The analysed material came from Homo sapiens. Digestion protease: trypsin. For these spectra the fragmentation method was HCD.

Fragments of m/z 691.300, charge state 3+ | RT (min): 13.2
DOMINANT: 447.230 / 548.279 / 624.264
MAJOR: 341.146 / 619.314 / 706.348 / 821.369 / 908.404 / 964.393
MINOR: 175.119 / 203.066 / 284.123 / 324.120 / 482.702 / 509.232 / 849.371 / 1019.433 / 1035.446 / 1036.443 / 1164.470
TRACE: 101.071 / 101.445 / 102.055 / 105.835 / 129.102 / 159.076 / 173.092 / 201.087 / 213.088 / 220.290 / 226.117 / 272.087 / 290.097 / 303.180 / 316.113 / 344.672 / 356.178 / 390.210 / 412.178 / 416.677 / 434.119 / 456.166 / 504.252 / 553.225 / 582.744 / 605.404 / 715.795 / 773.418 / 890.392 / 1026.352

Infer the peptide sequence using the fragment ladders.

At charge 3+, a precursor m/z of 691.300 gives a neutral mass of 2070.878 Da.

y series | from C-terminus | start H2O + H+ (19.018):
y1 175.119: +156.101 = R
y2 303.180: +128.061 = Q
y3 390.210: +87.030 = S
y4 447.230: +57.020 = G
y5 548.279: +101.049 = T
y6 619.314: +71.035 = A
y7 706.348: +87.034 = S
y8 821.369: +115.021 = D
y9 908.404: +87.035 = S
Delta (MH+ - last y): 1163.48 = an open gap

b series, N-terminal end first, starting from the mass of a proton (1.007):
b? 284.123: +283.116 = a gap that fits P + W (order open)
b? 509.232: +225.109 = a gap that fits P + Q (order open)
b? 624.264: +115.032 = D
b? 849.371: +225.107 = a gap that fits P + Q (order open)
b? 964.393: +115.022 = D
b? 1035.446: +71.053 = A
b? 1164.470: +129.024 = E

What the steps support is (283.116 Da)(225.109 Da)D(225.107 Da)DAESDSATGSQR; they leave the rest open.

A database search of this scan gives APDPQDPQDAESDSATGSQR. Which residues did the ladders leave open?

283.116 Da is APD, whose residues add up to 283.117.
225.109 Da is PQ, whose residues add up to 225.111.
225.107 Da is PQ, whose residues add up to 225.111.
The peptide's calculated mass is 2070.873 Da.

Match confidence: 99%
Labelled peaks: 624.264 -> b6, 548.279 -> y5, 447.230 -> y4, 619.314 -> y6, 908.404 -> y9, 706.348 -> y7, 964.393 -> b9, 341.146 -> DPQ internal, 821.369 -> y8, 509.232 -> b5, 203.066 -> SD internal, 1036.443 -> parent^2, 1035.446 -> b10, 1019.433 -> y10-H2O, 849.371 -> b8, 1164.470 -> b11, 175.119 -> y1, 284.123 -> b3, 102.055 -> E immonium, 890.392 -> y9-H2O, 226.117 -> PQ internal, 390.210 -> y3, 272.087 -> SDS-H2O internal, 213.088 -> PD internal, 553.225 -> PDPQD internal, 201.087 -> AE internal, 290.097 -> SDS internal, 101.071 -> Q immonium, 173.092 -> AT internal, 412.178 -> PQDA internal, 344.672 -> y7-H2O^2, 159.076 -> SA internal, 303.180 -> y2, 316.113 -> DAE internal